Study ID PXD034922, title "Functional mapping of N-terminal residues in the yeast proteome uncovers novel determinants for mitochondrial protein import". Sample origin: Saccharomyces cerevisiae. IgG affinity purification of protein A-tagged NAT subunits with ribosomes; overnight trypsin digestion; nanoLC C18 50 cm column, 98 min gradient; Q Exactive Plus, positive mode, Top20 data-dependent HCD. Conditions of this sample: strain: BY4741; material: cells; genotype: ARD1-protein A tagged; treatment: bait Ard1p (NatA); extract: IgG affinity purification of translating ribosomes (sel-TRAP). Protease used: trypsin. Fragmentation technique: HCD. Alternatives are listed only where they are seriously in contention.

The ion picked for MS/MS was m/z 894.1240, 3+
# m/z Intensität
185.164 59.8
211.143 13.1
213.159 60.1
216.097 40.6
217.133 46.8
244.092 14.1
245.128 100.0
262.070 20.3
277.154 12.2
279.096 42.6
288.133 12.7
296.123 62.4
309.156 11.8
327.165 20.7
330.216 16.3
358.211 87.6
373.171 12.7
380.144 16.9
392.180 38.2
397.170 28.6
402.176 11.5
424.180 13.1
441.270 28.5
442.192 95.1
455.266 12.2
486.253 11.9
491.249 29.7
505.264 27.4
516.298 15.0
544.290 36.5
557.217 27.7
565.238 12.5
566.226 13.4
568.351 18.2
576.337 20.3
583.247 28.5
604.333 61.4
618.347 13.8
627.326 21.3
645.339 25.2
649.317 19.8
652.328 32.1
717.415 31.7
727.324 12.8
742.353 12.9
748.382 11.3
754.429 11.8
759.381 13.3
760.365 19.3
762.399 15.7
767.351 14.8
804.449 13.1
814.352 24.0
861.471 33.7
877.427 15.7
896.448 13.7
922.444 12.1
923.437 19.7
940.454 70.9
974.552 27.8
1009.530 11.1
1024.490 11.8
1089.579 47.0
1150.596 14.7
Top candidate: IVLDYLSGLDPTQDPIPFIWTNY
How sure: confident, 99%
Mods: none
Chemical formula: C128H186N26O37
Calculated mass: 2679.3472 Da
Precursor mass error: +1.1 ppm
Backbone bonds with an ion: 13 of 22
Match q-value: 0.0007
Cleavage: one end was not made by the enzyme
Residues the ladder does not order: I1-V2, L3-D4, P11-D14, P15-I16, P17-I19, N22-Y23
Peak labels: {"296.123": "y2", "397.170": "y3", "583.247": "y4", "940.454": "y7", "1150.596": "y9", "213.159": "b2", "441.270": "b4", "604.333": "b5", "717.415": "b6", "804.449": "b7", "861.471": "b8", "974.552": "b9", "1089.579": "b10", "279.096": "y2-NH3", "380.144": "y3-NH3", "565.238": "y4-H2O", "566.226": "y4-NH3", "922.444": "y7-H2O", "185.164": "a2", "576.337": "a5", "309.156": "PTQ-H2O internal", "327.165": "PTQ internal", "358.211": "IPF internal", "373.171": "SGLD internal", "392.180": "LDY internal", "402.176": "WTN internal", "442.192": "DPTQ internal", "455.266": "PIPF internal", "491.249": "VLDY internal", "505.264": "LDYL internal", "544.290": "PFIW internal", "568.351": "PIPFI internal", "645.339": "PFIWT internal", "652.328": "PTQDPI internal", "754.429": "PIPFIW internal", "759.381": "PFIWTN internal"}